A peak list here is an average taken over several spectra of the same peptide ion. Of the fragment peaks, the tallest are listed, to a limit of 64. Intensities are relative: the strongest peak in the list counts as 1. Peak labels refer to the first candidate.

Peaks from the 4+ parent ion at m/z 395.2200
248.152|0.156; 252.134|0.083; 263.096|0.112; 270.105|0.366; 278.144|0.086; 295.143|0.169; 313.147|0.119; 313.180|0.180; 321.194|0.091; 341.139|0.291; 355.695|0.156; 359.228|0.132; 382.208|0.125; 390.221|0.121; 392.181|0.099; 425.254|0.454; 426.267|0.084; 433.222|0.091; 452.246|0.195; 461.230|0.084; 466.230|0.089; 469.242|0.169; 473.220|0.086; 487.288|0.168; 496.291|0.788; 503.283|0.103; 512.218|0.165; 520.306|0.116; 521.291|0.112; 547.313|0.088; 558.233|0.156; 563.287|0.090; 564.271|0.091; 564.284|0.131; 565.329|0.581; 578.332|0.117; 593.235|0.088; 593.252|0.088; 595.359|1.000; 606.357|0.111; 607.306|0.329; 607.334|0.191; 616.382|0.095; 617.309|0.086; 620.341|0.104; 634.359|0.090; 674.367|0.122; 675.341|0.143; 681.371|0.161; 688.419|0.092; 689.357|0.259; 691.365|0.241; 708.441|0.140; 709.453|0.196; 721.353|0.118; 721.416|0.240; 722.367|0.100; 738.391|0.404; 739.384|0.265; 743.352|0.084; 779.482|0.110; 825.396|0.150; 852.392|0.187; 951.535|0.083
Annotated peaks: 425.254 y3 | 496.291 y4 | 595.359 y5 | 708.441 y6 | 779.482 y7 | 951.535 y9 | 295.143 y2-NH3 | 578.332 y5-NH3 | 852.392 b8-H2O | 270.105 int(PGD) | 341.139 int(PGDA)
Matches: {"QLC(+57.02)KPGDAIVALHR": "90%"}
Modified residues: carbamidomethylation on C3
Molecular formula: C68H116N22O19S
Cleavages seen: 6 of 13
Order not shown by the fragments: Q1-P5, G6-D7, L12-R14

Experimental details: Organism of origin: Zea mays. These are CID spectra.